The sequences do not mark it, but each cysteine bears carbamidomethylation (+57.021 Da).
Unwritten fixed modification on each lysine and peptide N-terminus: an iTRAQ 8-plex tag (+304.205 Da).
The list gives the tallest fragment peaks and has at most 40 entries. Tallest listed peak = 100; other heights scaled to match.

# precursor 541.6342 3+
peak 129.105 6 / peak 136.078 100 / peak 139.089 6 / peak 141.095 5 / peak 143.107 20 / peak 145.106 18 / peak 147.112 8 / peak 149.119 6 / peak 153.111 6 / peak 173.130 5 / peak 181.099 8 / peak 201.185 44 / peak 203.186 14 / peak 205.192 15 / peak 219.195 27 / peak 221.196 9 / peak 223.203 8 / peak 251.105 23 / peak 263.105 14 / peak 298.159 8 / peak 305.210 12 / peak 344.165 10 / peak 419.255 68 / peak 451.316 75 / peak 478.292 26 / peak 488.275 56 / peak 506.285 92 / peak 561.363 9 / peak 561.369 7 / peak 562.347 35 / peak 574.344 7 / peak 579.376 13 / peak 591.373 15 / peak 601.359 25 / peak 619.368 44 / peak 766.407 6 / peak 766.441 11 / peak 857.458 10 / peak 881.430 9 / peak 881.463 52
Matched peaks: [(451.316, "y1+ +K"), (579.376, "y2+ +Q"), (857.458, "y4+ +DY"), (419.255, "b1+ +N"), (506.285, "b2+ +S"), (619.368, "b3+ +L"), (766.441, "b4+ +F"), (881.463, "b5+ +D"), (561.363, "y2-H2O+"), (562.347, "y2-NH3+"), (488.275, "b2-H2O+"), (601.359, "b3-H2O+"), (478.292, "a2+"), (591.373, "a3+"), (136.078, "Y immonium"), (305.210, "intact tag")]
ID: NSLFDYQK (prob. 0.99)
Modifications: only the fixed ones
Chemical formula: C60[13C]14H115N17[15N]2O21
Monoisotopic mass: 1621.8925 Da
Mass error: -7.2 ppm
Bond coverage: 7 of 7
Protein: Fibrinogen alpha chain (FGA, A0ABI7Z0H7)
Residues: 90-97
Organism: Felis catus
Measured neutral mass: 1621.881 Da

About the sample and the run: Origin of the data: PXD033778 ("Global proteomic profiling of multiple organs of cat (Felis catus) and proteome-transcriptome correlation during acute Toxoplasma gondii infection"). Organism of origin: Felis catus. Conditions of this sample: time: 7 days post-infection. The digesting enzyme was trypsin. For these measurements the instrument was TripleTOF 5600.